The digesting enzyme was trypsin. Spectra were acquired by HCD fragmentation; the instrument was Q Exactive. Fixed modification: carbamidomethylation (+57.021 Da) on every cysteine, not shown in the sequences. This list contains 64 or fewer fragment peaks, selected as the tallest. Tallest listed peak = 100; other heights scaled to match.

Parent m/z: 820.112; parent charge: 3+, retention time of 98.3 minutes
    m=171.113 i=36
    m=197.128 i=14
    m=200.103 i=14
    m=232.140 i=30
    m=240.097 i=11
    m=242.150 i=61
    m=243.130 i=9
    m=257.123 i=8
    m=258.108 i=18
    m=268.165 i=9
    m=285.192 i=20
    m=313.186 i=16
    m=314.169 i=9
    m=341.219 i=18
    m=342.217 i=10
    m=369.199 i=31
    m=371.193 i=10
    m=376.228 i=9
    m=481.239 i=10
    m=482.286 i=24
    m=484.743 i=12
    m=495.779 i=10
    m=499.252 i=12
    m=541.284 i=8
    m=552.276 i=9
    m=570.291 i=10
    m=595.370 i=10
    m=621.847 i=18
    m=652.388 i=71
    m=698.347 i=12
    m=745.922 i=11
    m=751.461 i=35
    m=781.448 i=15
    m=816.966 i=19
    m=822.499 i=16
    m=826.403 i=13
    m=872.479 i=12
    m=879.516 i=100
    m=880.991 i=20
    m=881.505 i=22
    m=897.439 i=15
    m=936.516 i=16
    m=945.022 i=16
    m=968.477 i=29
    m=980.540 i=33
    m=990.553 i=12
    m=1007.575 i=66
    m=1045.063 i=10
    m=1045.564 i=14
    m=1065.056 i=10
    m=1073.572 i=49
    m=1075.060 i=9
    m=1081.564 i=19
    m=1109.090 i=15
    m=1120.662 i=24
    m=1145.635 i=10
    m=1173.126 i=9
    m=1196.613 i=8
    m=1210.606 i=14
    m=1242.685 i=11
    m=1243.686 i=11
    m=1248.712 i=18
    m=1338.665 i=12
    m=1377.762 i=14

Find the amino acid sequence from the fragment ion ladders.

Converting the precursor at m/z 820.112 (3+) to neutral mass gives 2457.314 Da.

y series, C-terminal end first, starting from the mass of water plus a proton (19.018):
y2 232.140: +213.122 = a gap consistent with G + R, or N + V
y3 369.199: +137.059 = H
y4 482.286: +113.087 = L/I
y5 595.370: +113.084 = L/I
y6 652.388: +57.018 = G
y7 751.461: +99.073 = V
y8 822.499: +71.038 = A
y9 879.516: +57.017 = G
y10 1007.575: +128.059 = Q
y11 1120.662: +113.087 = L/I
y12 1248.712: +128.050 = Q
y13 1377.762: +129.050 = E
From the final y ion to the whole peptide (MH+): 1080.56 = an open gap

In the b series, reading runs from the N-terminus and begins at a proton (1.007):
b2 171.113: +170.106 = a gap consistent with A + V, or G + L/I
b3 242.150: +71.037 = A
b4 313.186: +71.036 = A
b 499.252: +186.066 = a gap consistent with W, or A + D, or E + G
b 570.291: +71.039 = A
b 698.347: +128.056 = Q
b 826.403: +128.056 = Q
b 897.439: +71.036 = A
b 968.477: +71.038 = A
b 1081.564: +113.087 = L/I
b 1210.606: +129.042 = E
b 1338.665: +128.059 = Q

That gives {170.106}AA{186.066}AQQAALEQLQGAVGLLH{213.122}; these steps do not settle the rest. L = Leu or Ile.

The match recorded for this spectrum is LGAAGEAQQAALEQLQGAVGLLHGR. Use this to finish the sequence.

Gap 170.106 -> LG (170.106)
Gap 186.066 -> GE (186.064)
Gap 213.122 -> GR (213.123)
Peptide mass: 2457.309 Da (calculated).

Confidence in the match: 0.99
Assignments:
171.11 b2
200.10 internal AQ
232.14 y2
240.10 internal EQ-H2O
242.15 b3
257.12 internal QQ
258.11 internal EQ
285.19 a4
313.19 b4
314.17 internal ALE
341.22 internal AVGL
369.20 y3
371.19 internal LEQ
376.23 y7++
481.24 b6-H2O
482.29 y4
495.78 y10-NH3++
499.25 b6
552.28 b7-H2O
570.29 b7
595.37 y5
652.39 y6
698.35 b8
745.92 y14++
751.46 y7
781.45 y15++
816.97 y16++
822.50 y8
826.40 b9
872.48 y17-NH3++
879.52 y9
880.99 y17++
897.44 b10
936.52 y18-NH3++
945.02 y18++
968.48 b11
980.54 y19++
990.55 y10-NH3
1007.58 y10
1045.06 y20++
1045.56 y20++ iso1
1065.06 y21-NH3++
1073.57 y21++
1081.56 b12
1109.09 y22++
1120.66 y11
1173.13 y24++
1210.61 b13
1248.71 y12
1338.67 b14
1377.76 y13